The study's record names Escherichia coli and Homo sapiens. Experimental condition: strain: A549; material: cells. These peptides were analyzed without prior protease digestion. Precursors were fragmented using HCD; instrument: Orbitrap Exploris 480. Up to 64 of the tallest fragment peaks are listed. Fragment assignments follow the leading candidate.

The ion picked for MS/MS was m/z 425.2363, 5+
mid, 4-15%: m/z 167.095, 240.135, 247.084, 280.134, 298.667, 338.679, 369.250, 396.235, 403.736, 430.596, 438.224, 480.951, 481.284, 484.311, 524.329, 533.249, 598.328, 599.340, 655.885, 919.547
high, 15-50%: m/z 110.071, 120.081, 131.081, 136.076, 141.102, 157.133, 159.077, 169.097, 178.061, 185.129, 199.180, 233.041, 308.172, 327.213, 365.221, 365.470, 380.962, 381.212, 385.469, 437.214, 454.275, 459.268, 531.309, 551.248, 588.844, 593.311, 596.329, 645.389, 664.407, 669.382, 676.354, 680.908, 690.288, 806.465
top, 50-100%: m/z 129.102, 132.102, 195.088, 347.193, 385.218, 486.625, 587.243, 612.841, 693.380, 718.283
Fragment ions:
| m/z | ion |
|---|---|
| 459.27 | y4 |
| 596.33 | y5 |
| 298.67 | y5++ |
| 693.38 | y6 |
| 347.19 | y6++ |
| 806.47 | y7 |
| 403.74 | y7++ |
| 919.55 | y8 |
| 524.33 | y9++ |
| 588.84 | y10++ |
| 645.39 | y11++ |
| 430.60 | y11+++ |
| 680.91 | y12++ |
| 454.28 | y12+++ |
| 486.63 | y13+++ |
| 195.09 | b2 |
| 308.17 | b3 |
| 437.21 | b4 |
| 676.35 | y6-NH3 |
| 338.68 | y6-NH3++ |
| 533.25 | b5-H2O |
| 167.10 | a2 |
| 141.10 | int(PA-CO) |
| 157.13 | int(AL-CO) |
| 169.10 | int(PA) |
| 185.13 | int(AL) |
| 327.21 | int(IRG) |
| 484.31 | int(LEKL) |
| 110.07 | H immonium |
Peptide call: GHLENNPALEKLLPHIRGN (prob. 99%)
PTMs: none; Molecular formula: C93H152N30O27; Mass error: +0.4 ppm; Matched intensity: 45%; Bond coverage: 13 of 18; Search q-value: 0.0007